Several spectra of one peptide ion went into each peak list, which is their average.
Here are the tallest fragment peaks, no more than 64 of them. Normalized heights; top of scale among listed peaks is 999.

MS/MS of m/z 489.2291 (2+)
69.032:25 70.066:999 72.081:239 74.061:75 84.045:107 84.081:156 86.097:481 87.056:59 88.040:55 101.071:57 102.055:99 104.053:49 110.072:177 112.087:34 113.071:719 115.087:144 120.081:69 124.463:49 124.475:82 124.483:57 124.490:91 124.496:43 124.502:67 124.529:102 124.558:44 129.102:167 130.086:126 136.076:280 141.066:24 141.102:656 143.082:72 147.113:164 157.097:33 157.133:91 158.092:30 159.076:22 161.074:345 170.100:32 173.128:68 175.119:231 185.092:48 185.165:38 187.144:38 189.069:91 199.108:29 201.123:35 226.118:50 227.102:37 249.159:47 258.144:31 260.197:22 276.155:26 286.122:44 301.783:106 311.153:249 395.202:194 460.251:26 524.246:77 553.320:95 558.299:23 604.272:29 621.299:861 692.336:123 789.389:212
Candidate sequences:
1. GMPAPEGYR | 99%
Modifications: none | Explained intensity: 46% | Cleavages seen: 6 of 8 | Source protein: Acetyl-coenzyme A carboxylase carboxyl transferase subunit alpha (accA, P0ABD5) | Position in protein: 133-141 | Taxon: Escherichia coli
Assignments: P immonium = 70.066; E-H2O immonium = 84.045; E immonium = 102.055; M immonium = 104.053; R-NH3 immonium = 112.087; Y immonium = 136.076; y1-NH3 = 158.092; a2 = 161.074; y1 = 175.119; b2 = 189.069; internal-PE-CO = 199.108; internal-PE = 227.102; b3 = 286.122; y5 2+ = 311.153; y3 = 395.202; y4 = 524.246; y5-NH3 = 604.272; y5 = 621.299; y6 = 692.336; y7 = 789.389

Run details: Taxon: Escherichia coli. Which fragmentation method? HCD.